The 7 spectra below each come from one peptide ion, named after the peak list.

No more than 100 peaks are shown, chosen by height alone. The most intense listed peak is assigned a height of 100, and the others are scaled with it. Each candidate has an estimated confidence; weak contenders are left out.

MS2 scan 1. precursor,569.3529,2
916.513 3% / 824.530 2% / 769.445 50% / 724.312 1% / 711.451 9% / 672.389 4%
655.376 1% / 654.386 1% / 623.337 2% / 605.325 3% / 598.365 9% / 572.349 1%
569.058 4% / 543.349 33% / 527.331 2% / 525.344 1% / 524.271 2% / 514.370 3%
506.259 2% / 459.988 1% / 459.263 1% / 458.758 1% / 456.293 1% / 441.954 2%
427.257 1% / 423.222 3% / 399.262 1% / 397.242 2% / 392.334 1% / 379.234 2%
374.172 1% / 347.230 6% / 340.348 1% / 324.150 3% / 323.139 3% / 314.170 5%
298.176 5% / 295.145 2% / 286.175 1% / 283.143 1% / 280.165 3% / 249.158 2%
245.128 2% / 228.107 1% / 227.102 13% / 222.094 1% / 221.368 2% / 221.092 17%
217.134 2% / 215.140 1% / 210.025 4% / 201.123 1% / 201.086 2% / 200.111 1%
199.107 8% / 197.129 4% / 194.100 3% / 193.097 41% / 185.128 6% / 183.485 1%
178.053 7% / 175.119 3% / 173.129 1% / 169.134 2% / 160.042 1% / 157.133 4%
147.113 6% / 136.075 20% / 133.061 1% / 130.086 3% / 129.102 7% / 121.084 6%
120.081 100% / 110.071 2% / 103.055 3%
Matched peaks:
- 175.119: y1
- 456.293: y4
- 527.331: y5
- 598.365: y6
- 711.451: y7
- 824.530: y8
- 185.128: b2
- 314.170: b3
- 427.257: b4
- 157.133: a2
- 286.175: a3
- 399.262: a4
Putative IDs:
* LAEILAAPIAR | fairly confident, 90%
PTMs: none
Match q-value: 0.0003

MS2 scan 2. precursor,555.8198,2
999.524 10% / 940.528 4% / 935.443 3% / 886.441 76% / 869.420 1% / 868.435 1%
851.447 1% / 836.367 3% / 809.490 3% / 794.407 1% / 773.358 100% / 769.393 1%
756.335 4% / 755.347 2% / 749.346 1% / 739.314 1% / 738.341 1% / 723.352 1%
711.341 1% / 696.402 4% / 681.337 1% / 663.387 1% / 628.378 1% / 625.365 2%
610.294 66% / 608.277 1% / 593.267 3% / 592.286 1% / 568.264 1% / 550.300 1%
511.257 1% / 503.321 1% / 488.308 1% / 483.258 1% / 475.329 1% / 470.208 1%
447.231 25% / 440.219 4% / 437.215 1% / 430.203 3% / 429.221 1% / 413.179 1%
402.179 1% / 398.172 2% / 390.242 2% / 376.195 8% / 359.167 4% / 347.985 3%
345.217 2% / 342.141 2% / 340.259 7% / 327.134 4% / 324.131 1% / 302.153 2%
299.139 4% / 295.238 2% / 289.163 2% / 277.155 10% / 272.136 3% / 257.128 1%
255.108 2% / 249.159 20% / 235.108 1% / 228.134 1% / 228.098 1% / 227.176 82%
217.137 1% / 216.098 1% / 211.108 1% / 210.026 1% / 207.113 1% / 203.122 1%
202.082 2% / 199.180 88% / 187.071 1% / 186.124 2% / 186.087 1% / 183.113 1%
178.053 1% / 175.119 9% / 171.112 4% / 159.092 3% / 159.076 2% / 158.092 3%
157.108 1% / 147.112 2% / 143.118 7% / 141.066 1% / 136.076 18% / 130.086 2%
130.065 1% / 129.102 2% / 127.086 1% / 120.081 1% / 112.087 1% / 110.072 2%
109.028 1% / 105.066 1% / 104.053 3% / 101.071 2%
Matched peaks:
- 147.112: y1
- 488.308: y4
- 625.365: y5
- 696.402: y6
- 809.490: y7
- 940.528: y8
- 171.112: b2
- 302.153: b3
- 851.447: b8
- 129.102: y1-H2O
- 130.086: y1-NH3
- 143.118: a2
- 104.053: Imm-M
- 110.072: Imm-H
Putative IDs:
* AVMLAHDLLK | fairly confident, 90%
PTMs: none
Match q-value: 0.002

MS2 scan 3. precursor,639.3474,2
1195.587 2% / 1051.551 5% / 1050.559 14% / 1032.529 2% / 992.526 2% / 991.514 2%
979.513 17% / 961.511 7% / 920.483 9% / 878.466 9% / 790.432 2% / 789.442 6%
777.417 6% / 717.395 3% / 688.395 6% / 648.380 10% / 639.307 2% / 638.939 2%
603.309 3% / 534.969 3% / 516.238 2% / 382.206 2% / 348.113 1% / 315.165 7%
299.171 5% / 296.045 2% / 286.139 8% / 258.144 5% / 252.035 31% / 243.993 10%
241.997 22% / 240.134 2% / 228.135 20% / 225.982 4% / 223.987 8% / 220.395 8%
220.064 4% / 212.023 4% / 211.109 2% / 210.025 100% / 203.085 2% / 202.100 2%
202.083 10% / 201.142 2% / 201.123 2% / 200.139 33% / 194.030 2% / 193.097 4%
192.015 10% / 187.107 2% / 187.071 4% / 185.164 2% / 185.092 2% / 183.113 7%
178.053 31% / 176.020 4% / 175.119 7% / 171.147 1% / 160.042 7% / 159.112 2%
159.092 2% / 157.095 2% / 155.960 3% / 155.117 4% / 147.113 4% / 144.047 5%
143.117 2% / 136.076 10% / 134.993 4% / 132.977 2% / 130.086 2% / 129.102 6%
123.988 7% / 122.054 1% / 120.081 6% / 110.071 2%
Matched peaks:
- 175.119: y1
- 648.380: y6
- 777.417: y7
- 878.466: y8
- 979.513: y9
- 1050.559: y10
- 228.135: b2
- 299.171: b3
- 961.511: y9-H2O
- 1032.529: y10-H2O
- 211.109: b2-NH3
- 382.206: b4-H2O
- 200.139: a2
- 120.081: Imm-F
- 201.142: a2 iso1
Putative IDs:
* NLATTEGAVVFR | confident, 99%
PTMs: none
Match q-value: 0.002

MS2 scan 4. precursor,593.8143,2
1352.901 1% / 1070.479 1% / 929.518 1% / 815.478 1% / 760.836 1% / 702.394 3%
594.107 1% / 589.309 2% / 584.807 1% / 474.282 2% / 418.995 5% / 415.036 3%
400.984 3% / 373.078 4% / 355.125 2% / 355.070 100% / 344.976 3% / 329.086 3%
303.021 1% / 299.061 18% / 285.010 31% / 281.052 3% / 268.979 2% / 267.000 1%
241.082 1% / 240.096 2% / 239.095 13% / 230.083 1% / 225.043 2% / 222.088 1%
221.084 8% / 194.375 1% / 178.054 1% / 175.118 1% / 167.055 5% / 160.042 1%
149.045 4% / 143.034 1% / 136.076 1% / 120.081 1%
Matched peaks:
- 175.118: y1
- 474.282: y3
- 589.309: y4
- 702.394: y5
- 815.478: y6
- 929.518: y7
- 241.082: b2-NH3
- 355.125: b3-NH3
- 584.807: precursor-H2O^2
Putative IDs:
* QENLLDWLR | fairly confident, 90%
PTMs: none
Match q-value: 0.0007

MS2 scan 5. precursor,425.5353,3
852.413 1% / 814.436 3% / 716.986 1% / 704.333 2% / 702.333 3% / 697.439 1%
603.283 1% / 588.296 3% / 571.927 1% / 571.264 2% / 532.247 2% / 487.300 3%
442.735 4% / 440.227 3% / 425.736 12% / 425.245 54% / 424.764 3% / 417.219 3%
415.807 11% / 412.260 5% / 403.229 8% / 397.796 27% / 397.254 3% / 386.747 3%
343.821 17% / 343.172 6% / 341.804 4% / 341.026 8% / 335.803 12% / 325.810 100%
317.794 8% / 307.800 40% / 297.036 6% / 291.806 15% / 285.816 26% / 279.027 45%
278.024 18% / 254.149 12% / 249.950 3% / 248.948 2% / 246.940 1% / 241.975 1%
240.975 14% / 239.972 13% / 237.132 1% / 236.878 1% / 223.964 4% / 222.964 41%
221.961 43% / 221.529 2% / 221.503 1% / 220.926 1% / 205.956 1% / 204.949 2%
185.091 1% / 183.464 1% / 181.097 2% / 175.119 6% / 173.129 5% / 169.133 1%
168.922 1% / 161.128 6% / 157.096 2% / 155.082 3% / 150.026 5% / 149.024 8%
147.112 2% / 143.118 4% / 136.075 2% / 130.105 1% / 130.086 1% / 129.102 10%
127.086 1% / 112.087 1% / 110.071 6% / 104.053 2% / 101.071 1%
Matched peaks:
- 175.119: y1
- 417.219: y3
- 532.247: y4
- 603.283: y5
- 704.333: y6
- 343.172: b3
- 440.227: b4
- 571.264: b5
- 101.071: Imm-Q
- 104.053: Imm-M
- 112.087: Imm-R-NH3
Putative IDs:
* RGEPMTADNQR | fairly confident, 90%
PTMs: none
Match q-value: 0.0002

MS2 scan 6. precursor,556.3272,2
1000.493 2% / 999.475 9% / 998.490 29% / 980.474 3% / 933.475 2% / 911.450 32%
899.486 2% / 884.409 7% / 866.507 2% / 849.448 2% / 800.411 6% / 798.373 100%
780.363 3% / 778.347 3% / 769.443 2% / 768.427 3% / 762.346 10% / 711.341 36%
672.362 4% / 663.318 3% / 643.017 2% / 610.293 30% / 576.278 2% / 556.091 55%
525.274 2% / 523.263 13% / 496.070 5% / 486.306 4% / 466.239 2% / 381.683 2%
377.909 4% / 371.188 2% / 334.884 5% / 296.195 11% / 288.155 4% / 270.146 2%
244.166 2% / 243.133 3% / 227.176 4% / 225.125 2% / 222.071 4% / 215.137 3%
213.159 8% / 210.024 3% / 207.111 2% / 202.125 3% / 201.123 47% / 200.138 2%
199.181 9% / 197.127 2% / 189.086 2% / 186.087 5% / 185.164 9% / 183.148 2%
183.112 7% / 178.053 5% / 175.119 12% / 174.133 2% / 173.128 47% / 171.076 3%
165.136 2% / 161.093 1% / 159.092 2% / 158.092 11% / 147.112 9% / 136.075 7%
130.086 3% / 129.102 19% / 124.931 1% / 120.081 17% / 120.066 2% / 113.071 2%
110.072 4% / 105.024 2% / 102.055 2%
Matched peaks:
- 175.119: y1
- 486.306: y4
- 672.362: y6
- 800.411: y7
- 899.486: y8
- 213.159: b2
- 158.092: y1-NH3
- 185.164: a2
- 102.055: Imm-E
Putative IDs:
* VLVQGEPTLR | fairly confident, 90%
PTMs: none
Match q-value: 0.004

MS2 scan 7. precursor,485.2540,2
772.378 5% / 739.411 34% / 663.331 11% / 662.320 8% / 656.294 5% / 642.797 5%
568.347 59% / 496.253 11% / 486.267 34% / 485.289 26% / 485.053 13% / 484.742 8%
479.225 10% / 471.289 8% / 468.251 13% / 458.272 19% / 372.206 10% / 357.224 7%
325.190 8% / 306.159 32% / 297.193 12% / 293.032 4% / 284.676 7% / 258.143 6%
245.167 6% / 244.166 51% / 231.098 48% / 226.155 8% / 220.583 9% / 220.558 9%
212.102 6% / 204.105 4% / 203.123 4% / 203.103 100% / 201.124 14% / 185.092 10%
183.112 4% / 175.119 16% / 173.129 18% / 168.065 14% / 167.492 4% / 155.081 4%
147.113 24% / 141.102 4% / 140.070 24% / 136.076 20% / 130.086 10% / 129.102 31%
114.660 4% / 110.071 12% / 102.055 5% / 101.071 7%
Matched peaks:
- 147.113: y1
- 244.166: y2
- 471.289: y5
- 568.347: y6
- 284.676: y6^2
- 739.411: y8
- 231.098: b2
- 129.102: y1-H2O
- 130.086: y1-NH3
- 226.155: y2-H2O
- 203.103: a2
- 155.081: int(PG)
- 212.102: int(NP)
- 325.190: int(PGGL)
- 102.055: Imm-E
- 204.105: a2 iso1
- 245.167: y2 iso1
Putative IDs:
* TEGNPGGLPK | confident, 98%
PTMs: none
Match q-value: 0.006

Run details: The enzyme used for digestion was trypsin. Data acquired on Orbitrap Fusion. Peaks come from MaxQuant's processed lists, in which most multiply charged fragments are given as 1+.